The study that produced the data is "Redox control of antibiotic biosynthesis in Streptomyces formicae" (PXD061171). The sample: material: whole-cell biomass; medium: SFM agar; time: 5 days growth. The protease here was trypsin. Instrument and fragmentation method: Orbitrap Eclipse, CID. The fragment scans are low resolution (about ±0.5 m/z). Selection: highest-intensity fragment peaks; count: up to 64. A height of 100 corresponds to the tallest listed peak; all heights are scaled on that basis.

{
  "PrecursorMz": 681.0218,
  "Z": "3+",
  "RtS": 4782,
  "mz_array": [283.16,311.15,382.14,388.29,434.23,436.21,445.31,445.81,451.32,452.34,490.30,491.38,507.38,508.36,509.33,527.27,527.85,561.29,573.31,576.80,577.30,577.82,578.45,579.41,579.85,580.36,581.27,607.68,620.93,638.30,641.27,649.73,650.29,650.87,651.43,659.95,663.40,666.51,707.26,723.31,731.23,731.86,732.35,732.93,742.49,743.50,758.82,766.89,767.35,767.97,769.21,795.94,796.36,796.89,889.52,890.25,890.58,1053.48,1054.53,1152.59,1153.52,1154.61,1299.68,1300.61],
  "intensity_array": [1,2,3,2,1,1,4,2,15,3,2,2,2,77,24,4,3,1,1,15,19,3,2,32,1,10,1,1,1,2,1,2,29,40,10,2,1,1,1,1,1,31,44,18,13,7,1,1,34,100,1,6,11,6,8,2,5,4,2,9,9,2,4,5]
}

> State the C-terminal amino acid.
It is lysine (K).

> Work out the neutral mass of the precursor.
Using (m/z − 1.00728) × 3, the mass is 2040.044 Da.

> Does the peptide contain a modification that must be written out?
Yes. The peptide carries the following: a TMTpro tag on the N-terminus and a TMTpro tag on K14.

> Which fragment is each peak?
  451.32 y1 +K(tmtpro)
  508.36 y2 +G
  579.41 y3 +A
  742.49 y4 +Y
  889.52 y5 +F
  445.31 y5^2
  1053.48 b8
  527.27 b8^2
  1152.59 b9 +V
  576.80 b9^2
  1299.68 b10 +F
  650.29 b10^2
  731.86 b11^2 +Y
  767.35 b12^2 +A
  796.36 b13^2 +G
  452.34 y1 isotope
  509.33 y2 isotope
  743.50 y4 isotope
  1054.53 b8 isotope

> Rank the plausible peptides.
(tmtpro)-DAFGGDADVFYAGK(tmtpro)
Match probability: 0.99

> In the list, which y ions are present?
y1, y2, y3, y4 and y5.

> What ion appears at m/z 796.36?
m/z 796.36 is b13^2: the first 13 residues (DAFGGDADVFYAG), charge 2+.

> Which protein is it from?
Diaminopimelate decarboxylase (lysA, A0A291QFJ8), residues 83 to 96.